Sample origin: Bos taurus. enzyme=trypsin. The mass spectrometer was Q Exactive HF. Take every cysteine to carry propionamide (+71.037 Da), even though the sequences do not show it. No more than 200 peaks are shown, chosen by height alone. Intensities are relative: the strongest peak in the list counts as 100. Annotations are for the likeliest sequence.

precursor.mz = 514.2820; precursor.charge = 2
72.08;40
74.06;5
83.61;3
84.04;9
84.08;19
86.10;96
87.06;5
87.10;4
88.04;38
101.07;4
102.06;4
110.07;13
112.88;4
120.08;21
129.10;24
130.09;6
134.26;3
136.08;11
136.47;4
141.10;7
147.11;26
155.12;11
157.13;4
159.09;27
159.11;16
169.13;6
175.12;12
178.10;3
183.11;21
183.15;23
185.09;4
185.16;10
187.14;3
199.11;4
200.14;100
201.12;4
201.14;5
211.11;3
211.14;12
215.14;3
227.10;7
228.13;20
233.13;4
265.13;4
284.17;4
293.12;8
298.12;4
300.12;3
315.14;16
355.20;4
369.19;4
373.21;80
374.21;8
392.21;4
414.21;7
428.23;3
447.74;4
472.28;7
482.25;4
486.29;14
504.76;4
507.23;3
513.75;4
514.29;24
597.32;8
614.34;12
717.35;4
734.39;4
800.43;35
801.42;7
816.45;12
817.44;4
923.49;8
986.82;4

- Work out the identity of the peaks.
  y1 +K at 147.11 | y3 +PE at 373.21 | y4 +I at 486.29 | y5 +Q at 614.34 | y6 +W at 800.43 | b2 +NL at 228.13 | b3 +W at 414.21 | y1-H2O at 129.10 | y1-NH3 at 130.09 | y3-H2O at 355.20 | y5-NH3 at 597.32 | y6-NH3(2+) at 392.21 | b2-NH3 at 211.11 | a1 at 87.06 | a2 at 200.14 | internal IP-CO at 183.15 | internal PE-CO at 199.11 | internal IP at 211.14 | internal PE at 227.10 | internal WQ at 315.14 | internal LWQ at 428.23 | imm E-H2O at 84.04 | imm K-NH3 at 84.08 | imm L/I at 86.10 | imm Q at 101.07 | imm E at 102.06 | imm W at 159.09 | imm L/I iso1 at 87.10 | a2 iso1 at 201.14 | y3 iso1 at 374.21

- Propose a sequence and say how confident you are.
  1) NLWQIPEK (prob. 99%)